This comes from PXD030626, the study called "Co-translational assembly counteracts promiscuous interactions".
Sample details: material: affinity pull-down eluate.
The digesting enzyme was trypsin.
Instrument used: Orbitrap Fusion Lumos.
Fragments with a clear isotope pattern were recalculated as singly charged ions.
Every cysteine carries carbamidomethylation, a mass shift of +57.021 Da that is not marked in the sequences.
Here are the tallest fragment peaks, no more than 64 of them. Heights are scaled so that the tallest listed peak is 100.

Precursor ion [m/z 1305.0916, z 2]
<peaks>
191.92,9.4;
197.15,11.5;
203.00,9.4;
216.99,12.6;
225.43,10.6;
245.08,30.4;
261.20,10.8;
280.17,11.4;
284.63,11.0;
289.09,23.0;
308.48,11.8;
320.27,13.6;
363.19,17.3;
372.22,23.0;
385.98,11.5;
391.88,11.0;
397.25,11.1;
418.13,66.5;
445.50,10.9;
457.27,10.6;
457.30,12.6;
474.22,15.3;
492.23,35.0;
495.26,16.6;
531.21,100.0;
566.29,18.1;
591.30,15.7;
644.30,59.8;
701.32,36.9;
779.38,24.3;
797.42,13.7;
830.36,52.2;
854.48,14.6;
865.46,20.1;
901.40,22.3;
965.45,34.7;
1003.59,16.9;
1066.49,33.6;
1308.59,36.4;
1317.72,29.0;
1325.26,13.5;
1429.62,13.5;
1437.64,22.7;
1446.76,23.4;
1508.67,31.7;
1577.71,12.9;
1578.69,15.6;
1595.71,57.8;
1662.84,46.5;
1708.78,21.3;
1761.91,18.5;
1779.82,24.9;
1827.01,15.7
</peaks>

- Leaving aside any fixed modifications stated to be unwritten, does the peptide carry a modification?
  Yes, the peptide carries acetylation on the N-terminus.

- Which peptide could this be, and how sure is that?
  * [Acetyl]-MDELLGEALSAENQTGESTVESEK (high)

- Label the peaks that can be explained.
    245.08 internal DE
  289.09 b2
  363.19 y3
  418.13 b3
  474.22 y4-H2O
  492.23 y4
  531.21 b4
  591.30 y5
  644.30 b5
  701.32 b6
  779.38 y7
  830.36 b7
  901.40 b8
  965.45 y9
  1066.49 y10
  1308.59 y12
  1437.64 y13
  1508.67 y14
  1577.71 y15-H2O
  1578.69 y15-NH3
  1595.71 y15
  1708.78 y16
  1779.82 y17

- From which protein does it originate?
  DNA-directed RNA polymerase III subunit RPC3 (RPC82, P32349), residues 1 to 24.

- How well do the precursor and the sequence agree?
  The computed m/z is 1305.0922; the error is therefore -0.4 ppm.

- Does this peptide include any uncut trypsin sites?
  No.